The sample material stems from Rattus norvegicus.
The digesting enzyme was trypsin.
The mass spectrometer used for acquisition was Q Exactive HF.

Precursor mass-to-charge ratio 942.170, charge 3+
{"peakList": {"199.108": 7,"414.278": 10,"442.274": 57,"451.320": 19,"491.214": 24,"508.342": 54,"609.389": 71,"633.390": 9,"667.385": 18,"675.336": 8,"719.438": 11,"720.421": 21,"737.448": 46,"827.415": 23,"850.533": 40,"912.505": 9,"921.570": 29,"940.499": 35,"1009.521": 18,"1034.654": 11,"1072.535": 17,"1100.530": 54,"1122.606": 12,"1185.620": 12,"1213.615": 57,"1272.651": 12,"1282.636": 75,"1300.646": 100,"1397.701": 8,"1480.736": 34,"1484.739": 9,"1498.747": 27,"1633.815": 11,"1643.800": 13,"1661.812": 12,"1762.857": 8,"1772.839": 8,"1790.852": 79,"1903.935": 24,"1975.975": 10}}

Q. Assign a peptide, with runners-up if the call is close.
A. [+304.2071]-HPQC[+57.0215]LC[+57.0215]LSPTYELALQTGK[+304.2071]
Reliability: 99%
Close rivals: none found

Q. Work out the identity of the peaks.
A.
m/z 1300.646: b(8)+
m/z 1790.852: b(12)+
m/z 1282.636: b(8)-H2O+
m/z 609.389: y(3)+
m/z 442.274: b(1)+
m/z 1213.615: b(7)+
m/z 508.342: y(2)+
m/z 1100.530: b(6)+
m/z 737.448: y(4)+
m/z 850.533: y(5)+
m/z 940.499: b(5)+
m/z 1480.736: b(10)-H2O+
m/z 921.570: y(6)+
m/z 1498.747: b(10)+
m/z 1903.935: b(13)+
m/z 491.214: PTYE internal
m/z 827.415: b(4)+
m/z 720.421: y(4)-NH3+
m/z 451.320: y(1)+
m/z 667.385: b(3)+
m/z 1072.535: a(6)+
m/z 1643.800: b(11)-H2O+
m/z 1661.812: b(11)+
m/z 1272.651: a(8)+
m/z 1185.620: a(7)+
m/z 1034.654: y(7)+
m/z 1633.815: a(11)+
m/z 719.438: y(4)-H2O+
m/z 414.278: a(1)+
m/z 912.505: a(5)+
m/z 1762.857: a(12)+
m/z 1772.839: b(12)-H2O+
m/z 1397.701: b(9)+
m/z 675.336: PTYELA internal
m/z 199.108: PT internal

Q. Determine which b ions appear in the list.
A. b1, b3, b4, b5, b6, b7, b8, b9, b10, b11, b12 and b13.

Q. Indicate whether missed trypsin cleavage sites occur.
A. No missed sites.

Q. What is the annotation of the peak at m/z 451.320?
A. mz=451.320; ion=y(1)+; description=the last residue (K), charge 1+